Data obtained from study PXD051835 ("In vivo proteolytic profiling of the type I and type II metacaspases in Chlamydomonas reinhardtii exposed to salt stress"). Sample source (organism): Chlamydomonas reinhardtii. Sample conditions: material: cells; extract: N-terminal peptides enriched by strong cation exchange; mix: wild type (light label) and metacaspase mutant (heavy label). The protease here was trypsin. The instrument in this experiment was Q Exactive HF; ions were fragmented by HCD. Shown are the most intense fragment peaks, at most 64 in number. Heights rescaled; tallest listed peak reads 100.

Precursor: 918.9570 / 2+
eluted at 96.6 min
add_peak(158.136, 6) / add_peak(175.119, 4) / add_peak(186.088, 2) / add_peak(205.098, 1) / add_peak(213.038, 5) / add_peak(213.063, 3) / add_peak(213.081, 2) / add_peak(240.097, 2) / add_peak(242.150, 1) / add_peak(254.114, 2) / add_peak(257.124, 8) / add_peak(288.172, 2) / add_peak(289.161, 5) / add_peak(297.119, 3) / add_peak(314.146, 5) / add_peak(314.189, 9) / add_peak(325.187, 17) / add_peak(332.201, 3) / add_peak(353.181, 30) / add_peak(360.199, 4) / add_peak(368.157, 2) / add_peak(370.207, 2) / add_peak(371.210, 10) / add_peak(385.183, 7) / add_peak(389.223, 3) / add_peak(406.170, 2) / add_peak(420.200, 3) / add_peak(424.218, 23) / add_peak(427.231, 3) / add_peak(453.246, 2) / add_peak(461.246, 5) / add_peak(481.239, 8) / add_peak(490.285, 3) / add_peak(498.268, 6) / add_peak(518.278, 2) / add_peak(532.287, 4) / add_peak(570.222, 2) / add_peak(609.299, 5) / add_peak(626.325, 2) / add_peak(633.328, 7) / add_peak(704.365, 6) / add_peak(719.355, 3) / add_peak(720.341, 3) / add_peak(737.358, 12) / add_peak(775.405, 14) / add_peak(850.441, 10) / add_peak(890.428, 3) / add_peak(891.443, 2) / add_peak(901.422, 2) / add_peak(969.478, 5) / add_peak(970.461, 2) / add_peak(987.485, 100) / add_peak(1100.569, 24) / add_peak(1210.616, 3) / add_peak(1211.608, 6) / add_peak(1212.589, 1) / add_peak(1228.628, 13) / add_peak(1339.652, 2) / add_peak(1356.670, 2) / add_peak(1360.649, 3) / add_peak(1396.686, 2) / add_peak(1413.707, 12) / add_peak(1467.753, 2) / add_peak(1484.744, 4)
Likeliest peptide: (pyro)-QAAVAGQQLPDAATATAGGR (high)
Modifications: cyclisation to pyroglutamate on the N-terminus; Molecular formula: C76H125N25O28; Calculated mass: 1835.9126 Da; Bond coverage: 16 of 19; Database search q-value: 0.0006; Protein: Mre11 DNA-binding domain-containing protein (CHLRE_12g556911v5, A0A2K3D5Q6); Protein positions: 506-525; Measured neutral mass: 1835.899 Da; Order taken from the database: Q1-A3
Annotation: 175.119 (y1); 186.088 (internal GQ); 242.150 (internal QL); 254.114 (b3); 257.124 (internal QQ); 289.161 (y3); 314.146 (internal GQQ); 325.187 (a4); 353.181 (b4); 360.199 (y4); 370.207 (internal QQL); 385.183 (internal AGQQ); 424.218 (b5); 427.231 (internal GQQL); 453.246 (a6); 461.246 (y5); 481.239 (b6); 532.287 (y6); 609.299 (b7); 633.328 (y7); 704.365 (y8); 737.358 (b8); 775.405 (y9); 850.441 (b9); 890.428 (y10); 969.478 (y11-H2O); 970.461 (y11-NH3); 987.485 (y11); 1100.569 (y12); 1210.616 (y13-H2O); 1211.608 (y13-NH3); 1228.628 (y13); 1339.652 (y14-NH3); 1396.686 (y15-NH3); 1413.707 (y15); 1484.744 (y16)